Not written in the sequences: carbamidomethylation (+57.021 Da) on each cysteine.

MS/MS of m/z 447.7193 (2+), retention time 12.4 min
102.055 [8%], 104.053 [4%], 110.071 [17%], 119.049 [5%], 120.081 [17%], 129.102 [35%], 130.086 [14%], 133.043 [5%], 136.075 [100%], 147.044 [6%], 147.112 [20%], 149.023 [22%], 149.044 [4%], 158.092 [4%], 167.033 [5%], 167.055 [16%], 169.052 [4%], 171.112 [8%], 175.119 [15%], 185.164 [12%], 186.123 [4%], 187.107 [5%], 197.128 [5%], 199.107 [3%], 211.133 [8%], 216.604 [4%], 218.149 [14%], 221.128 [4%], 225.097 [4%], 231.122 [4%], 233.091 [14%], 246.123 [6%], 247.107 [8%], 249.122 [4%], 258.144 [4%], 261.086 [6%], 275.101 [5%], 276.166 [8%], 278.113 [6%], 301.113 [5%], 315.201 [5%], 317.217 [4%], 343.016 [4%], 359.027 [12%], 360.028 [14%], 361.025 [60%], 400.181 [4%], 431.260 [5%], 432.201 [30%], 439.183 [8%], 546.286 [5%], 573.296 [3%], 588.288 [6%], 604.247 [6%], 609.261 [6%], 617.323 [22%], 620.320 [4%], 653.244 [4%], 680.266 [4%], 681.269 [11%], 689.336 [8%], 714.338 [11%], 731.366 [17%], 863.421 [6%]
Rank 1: YNADNVAK [very strong]
Modified residues: none | Molecular formula: C38H59N11O14 | Calculated monoisotopic mass: 893.4243 Da | Protein match: Coatomer subunit beta' (LOC116298777, A0A6P8I3Q1) | Location: 489-496 | Residues whose order the peaks leave open: none
Marked peaks:
y1-H2O: 129.102
y1-NH3: 130.086
immonium Y: 136.075
y1: 147.112
y2: 218.149
b2-NH3: 261.086
b2: 278.113
int NAD: 301.113
y3: 317.217
int ADNV: 400.181
y4: 431.260
y5: 546.286
y6: 617.323
y7-NH3: 714.338
y7: 731.366

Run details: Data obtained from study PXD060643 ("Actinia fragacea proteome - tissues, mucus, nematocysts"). Material from Actinia fragacea was analysed. Recorded for this sample: material: nematocysts; extract: SDT buffer protein extract, trypsin digest. The protease here was trypsin. For these measurements the instrument was Q Exactive HF.